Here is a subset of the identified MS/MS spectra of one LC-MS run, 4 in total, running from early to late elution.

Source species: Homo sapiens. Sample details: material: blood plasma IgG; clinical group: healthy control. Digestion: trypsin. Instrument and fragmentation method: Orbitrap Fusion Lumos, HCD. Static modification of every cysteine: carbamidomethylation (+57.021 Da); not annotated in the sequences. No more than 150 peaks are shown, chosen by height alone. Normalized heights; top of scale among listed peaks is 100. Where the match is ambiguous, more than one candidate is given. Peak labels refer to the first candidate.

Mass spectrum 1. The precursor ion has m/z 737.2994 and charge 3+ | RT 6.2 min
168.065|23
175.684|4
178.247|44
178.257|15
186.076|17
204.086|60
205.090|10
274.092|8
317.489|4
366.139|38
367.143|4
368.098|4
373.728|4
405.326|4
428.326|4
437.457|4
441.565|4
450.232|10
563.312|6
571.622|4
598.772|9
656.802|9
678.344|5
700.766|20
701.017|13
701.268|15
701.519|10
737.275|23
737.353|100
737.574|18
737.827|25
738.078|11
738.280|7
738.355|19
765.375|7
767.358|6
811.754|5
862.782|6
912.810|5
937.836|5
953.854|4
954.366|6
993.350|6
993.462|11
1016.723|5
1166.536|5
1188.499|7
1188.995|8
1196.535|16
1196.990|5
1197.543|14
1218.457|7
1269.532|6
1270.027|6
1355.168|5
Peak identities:
y4	450.23
y5	563.31
y6	678.34
y7	765.38
ox HexNAc-2H2O	168.07
ox HexNAc-H2O	186.08
ox HexNAc	204.09
ox HexHexNAc	366.14
Y1 2+	598.77
Y0	993.46
Y1	1196.54
ox HexNAc isotope	205.09
ox HexHexNAc isotope	367.14
Y1 isotope	1197.54
Call: N[Glycan:HexNAc2Hex5]NSDISSTR, fairly high, 90%
Mods: an N-glycan of composition HexNAc2Hex5 on N1
Bonds covered: 4 of 8
Precursor neutral mass: 2208.876 Da
Residues whose order the peaks leave open: S6-R9

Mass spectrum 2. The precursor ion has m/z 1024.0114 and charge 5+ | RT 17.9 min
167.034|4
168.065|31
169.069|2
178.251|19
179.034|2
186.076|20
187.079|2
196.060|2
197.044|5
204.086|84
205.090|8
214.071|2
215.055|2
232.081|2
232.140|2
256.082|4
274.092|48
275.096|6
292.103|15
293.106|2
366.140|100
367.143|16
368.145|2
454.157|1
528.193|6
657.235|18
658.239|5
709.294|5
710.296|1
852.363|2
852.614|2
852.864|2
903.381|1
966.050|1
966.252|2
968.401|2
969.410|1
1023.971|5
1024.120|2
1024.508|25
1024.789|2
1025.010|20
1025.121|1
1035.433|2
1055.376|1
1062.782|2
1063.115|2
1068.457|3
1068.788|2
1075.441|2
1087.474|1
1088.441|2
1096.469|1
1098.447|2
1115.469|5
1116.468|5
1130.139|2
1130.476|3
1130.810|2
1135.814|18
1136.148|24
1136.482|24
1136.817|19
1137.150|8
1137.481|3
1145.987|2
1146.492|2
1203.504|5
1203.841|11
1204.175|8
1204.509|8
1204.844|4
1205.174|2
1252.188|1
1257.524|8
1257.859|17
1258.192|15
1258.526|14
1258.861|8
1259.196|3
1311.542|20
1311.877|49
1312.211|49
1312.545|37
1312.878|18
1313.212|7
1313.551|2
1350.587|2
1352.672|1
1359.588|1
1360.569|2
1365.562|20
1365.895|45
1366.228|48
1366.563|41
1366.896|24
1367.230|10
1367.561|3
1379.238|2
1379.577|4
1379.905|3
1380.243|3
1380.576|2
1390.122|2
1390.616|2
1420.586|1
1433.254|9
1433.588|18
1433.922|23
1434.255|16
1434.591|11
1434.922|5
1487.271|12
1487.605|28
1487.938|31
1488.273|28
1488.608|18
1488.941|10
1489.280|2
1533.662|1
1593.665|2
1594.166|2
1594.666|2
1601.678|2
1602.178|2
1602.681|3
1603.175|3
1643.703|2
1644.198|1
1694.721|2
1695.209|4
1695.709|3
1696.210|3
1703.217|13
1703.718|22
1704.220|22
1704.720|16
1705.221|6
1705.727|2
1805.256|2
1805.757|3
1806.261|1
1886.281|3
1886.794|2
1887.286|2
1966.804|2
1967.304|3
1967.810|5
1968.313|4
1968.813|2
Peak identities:
y2	232.14
y6	709.29
y9	1088.44
b10	968.40
b11	1115.47
b13	1359.59
y17-H2O 2+	1035.43
y20-H2O 2+	1257.52
b11-NH3	1098.45
a11	1087.47
ox HexNAc-2H2O	168.07
ox HexNAc-H2O	186.08
ox HexNAc	204.09
ox NeuAc-H2O	274.09
ox NeuAc	292.10
ox HexHexNAc	366.14
ox Hex2HexNAc	528.19
ox HexHexNAcNeuAc	657.24
Y1 3+	1135.81
Y2 3+	1203.50
Y4 3+	1311.54
Y5 3+	1365.56
Y0 2+	1601.68
Y1 2+	1703.22
Y4 2+	1966.80
ox HexNAc-2H2O isotope	169.07
ox HexNAc-H2O isotope	187.08
ox HexNAc isotope	205.09
ox NeuAc-H2O isotope	275.10
ox NeuAc isotope	293.11
ox HexHexNAc isotope	367.14
ox HexHexNAc 2nd isotope	368.15
ox HexHexNAcNeuAc isotope	658.24
y6 isotope	710.30
b10 isotope	969.41
b11 isotope	1116.47
Y1 3+ isotope	1136.15
Y1 3+ 2nd isotope	1136.48
Y1 3+ 3rd isotope	1136.82
Y2 3+ isotope	1203.84
Y2 3+ 2nd isotope	1204.18
Y2 3+ 3rd isotope	1204.51
Y4 3+ isotope	1311.88
Y4 3+ 2nd isotope	1312.21
Y4 3+ 3rd isotope	1312.55
Y5 3+ isotope	1365.90
Y5 3+ 2nd isotope	1366.23
Y5 3+ 3rd isotope	1366.56
Y0 2+ isotope	1602.18
Y0 2+ 2nd isotope	1602.68
Y0 2+ 3rd isotope	1603.18
Y1 2+ isotope	1703.72
Y1 2+ 2nd isotope	1704.22
Y1 2+ 3rd isotope	1704.72
Y4 2+ isotope	1967.30
Y4 2+ 2nd isotope	1967.81
Y4 2+ 3rd isotope	1968.31
Call: GGNSNGALCHFPFLYNNHN[Glycan:HexNAc4Hex5NeuAc1]YTDCTSEGR, fairly high, 90%
Mods: an N-glycan of composition HexNAc4Hex5NeuAc1 on N19
Bonds covered: 6 of 27
Precursor neutral mass: 5115.021 Da
Residues whose order the peaks leave open: G1-H10, P12-F13, L14-N19, Y20-D22, C23-E26, G27-R28

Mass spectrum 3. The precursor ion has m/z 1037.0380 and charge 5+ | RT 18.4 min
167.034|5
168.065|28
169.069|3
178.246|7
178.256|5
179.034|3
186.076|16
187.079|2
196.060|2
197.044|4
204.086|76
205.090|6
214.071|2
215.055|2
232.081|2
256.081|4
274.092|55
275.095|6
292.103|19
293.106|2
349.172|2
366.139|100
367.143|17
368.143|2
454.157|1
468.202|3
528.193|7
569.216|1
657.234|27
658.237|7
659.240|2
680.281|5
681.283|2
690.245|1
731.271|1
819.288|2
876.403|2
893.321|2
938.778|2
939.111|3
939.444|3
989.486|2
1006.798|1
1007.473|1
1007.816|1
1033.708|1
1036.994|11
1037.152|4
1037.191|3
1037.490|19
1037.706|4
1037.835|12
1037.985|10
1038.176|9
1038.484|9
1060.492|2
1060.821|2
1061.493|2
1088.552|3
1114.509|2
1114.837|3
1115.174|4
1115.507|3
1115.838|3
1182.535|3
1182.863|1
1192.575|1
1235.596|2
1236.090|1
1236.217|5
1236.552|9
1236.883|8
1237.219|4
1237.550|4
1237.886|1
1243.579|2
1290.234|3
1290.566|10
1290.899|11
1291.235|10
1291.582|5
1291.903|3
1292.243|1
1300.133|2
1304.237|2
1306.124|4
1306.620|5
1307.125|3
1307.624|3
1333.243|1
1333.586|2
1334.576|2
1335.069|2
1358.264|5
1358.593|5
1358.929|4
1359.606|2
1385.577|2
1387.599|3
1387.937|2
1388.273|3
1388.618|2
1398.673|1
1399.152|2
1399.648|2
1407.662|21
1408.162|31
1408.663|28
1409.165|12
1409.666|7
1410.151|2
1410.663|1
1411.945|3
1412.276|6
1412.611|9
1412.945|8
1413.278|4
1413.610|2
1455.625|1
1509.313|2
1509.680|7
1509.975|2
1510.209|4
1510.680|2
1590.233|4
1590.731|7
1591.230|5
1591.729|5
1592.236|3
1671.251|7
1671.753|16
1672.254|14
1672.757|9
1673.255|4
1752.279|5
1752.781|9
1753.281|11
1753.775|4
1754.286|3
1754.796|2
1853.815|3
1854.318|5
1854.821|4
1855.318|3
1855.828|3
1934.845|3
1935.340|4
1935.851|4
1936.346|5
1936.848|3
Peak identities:
y3	349.17
b4	468.20
b6	680.28
b8	876.40
b9	989.49
b10	1088.55
ox HexNAc-2H2O	168.07
ox HexNAc-H2O	186.08
ox HexNAc	204.09
ox NeuAc-H2O	274.09
ox NeuAc	292.10
ox HexHexNAc	366.14
ox Hex2HexNAc	528.19
ox HexHexNAcNeuAc	657.23
Y1 3+	938.78
Y3 3+	1060.49
Y4 3+	1114.51
Y0 2+	1306.12
Y1 2+	1407.66
Y3 2+	1590.23
Y4 2+	1671.25
Y5 2+	1752.28
ox HexNAc-2H2O isotope	169.07
ox HexNAc-H2O isotope	187.08
ox HexNAc isotope	205.09
ox NeuAc-H2O isotope	275.10
ox NeuAc isotope	293.11
ox HexHexNAc isotope	367.14
ox HexHexNAc 2nd isotope	368.14
ox HexHexNAcNeuAc isotope	658.24
ox HexHexNAcNeuAc 2nd isotope	659.24
b6 isotope	681.28
Y1 3+ isotope	939.11
Y1 3+ 2nd isotope	939.44
Y3 3+ isotope	1060.82
Y4 3+ isotope	1114.84
Y4 3+ 2nd isotope	1115.17
Y4 3+ 3rd isotope	1115.51
Y0 2+ isotope	1306.62
Y0 2+ 2nd isotope	1307.13
Y0 2+ 3rd isotope	1307.62
Y1 2+ isotope	1408.16
Y1 2+ 2nd isotope	1408.66
Y1 2+ 3rd isotope	1409.17
Y3 2+ isotope	1590.73
Y3 2+ 2nd isotope	1591.23
Y3 2+ 3rd isotope	1591.73
Y4 2+ isotope	1671.75
Y4 2+ 2nd isotope	1672.25
Y4 2+ 3rd isotope	1672.76
Y5 2+ isotope	1752.78
Y5 2+ 2nd isotope	1753.28
Y5 2+ 3rd isotope	1753.78
Call: LGHCPDPVLVNGEFSSSGPVN[Glycan:HexNAc5Hex6NeuAc2]VSDK, fairly high, 90%
Mods: an N-glycan of composition HexNAc5Hex6NeuAc2 on N21
Bonds covered: 6 of 24
Precursor neutral mass: 5180.154 Da
Residues whose order the peaks leave open: L1-C4, P5-D6, P7-V8, N11-V22, S23-K25

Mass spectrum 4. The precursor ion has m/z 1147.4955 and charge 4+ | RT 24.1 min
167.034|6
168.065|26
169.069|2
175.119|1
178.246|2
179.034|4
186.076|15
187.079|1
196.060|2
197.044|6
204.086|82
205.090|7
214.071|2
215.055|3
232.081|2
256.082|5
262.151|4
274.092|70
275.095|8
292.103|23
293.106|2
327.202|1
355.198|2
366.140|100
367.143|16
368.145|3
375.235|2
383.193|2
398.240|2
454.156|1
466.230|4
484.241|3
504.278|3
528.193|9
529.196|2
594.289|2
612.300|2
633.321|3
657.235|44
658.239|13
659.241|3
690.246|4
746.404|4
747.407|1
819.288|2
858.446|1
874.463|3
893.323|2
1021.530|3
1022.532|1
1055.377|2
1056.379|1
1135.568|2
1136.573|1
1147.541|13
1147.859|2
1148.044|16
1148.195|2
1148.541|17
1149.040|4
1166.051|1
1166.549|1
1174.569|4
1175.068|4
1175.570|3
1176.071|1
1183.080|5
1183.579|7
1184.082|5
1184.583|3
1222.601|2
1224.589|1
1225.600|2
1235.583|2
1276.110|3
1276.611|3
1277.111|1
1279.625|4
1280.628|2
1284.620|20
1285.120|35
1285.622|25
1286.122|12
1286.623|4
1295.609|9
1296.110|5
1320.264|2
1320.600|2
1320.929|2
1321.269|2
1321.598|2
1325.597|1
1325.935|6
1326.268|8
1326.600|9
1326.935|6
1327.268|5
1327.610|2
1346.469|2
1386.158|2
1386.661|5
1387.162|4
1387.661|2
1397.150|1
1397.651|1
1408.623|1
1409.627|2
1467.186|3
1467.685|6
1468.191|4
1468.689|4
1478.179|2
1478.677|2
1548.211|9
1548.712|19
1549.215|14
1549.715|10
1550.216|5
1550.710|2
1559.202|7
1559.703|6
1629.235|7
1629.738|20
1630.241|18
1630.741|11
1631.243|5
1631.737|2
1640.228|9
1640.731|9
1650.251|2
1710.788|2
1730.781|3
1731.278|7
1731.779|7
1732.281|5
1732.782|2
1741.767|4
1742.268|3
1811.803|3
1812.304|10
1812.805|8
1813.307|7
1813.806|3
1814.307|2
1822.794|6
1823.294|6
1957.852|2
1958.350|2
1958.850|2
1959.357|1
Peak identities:
y1	175.12
y2	262.15
y3	375.24
y4	504.28
y5	633.32
y6	746.40
y7	874.46
y8	1021.53
y9	1135.57
y10	1222.60
y11	1279.63
b4	327.20
b5	398.24
b9	858.45
ox HexNAc-2H2O	168.07
ox HexNAc-H2O	186.08
ox HexNAc	204.09
ox NeuAc-H2O	274.09
ox NeuAc	292.10
ox HexHexNAc	366.14
ox Hex2HexNAc	528.19
ox HexHexNAcNeuAc	657.24
Y0 2+	1183.08
Y1 2+	1284.62
Y2 2+	1386.16
Y3 2+	1467.19
Y4 2+	1548.21
Y5 2+	1629.24
ox HexNAc-2H2O isotope	169.07
ox HexNAc-H2O isotope	187.08
ox HexNAc isotope	205.09
ox NeuAc-H2O isotope	275.10
ox NeuAc isotope	293.11
ox HexHexNAc isotope	367.14
ox HexHexNAc 2nd isotope	368.15
ox Hex2HexNAc isotope	529.20
ox HexHexNAcNeuAc isotope	658.24
ox HexHexNAcNeuAc 2nd isotope	659.24
y6 isotope	747.41
y8 isotope	1022.53
y9 isotope	1136.57
Y0 2+ isotope	1183.58
Y0 2+ 2nd isotope	1184.08
Y0 2+ 3rd isotope	1184.58
y11 isotope	1280.63
Y1 2+ isotope	1285.12
Y1 2+ 2nd isotope	1285.62
Y1 2+ 3rd isotope	1286.12
Y2 2+ isotope	1386.66
Y2 2+ 2nd isotope	1387.16
Y2 2+ 3rd isotope	1387.66
Y3 2+ isotope	1467.69
Y3 2+ 2nd isotope	1468.19
Y3 2+ 3rd isotope	1468.69
Y4 2+ isotope	1548.71
Y4 2+ 2nd isotope	1549.22
Y4 2+ 3rd isotope	1549.72
Y5 2+ isotope	1629.74
Y5 2+ 2nd isotope	1630.24
Y5 2+ 3rd isotope	1630.74
Call: AALAAFNAQNNGSNFQLEEISR with an N-glycan of about 2222 Da, composition not settled, fairly high, 90%
Precursor neutral mass: 4585.953 Da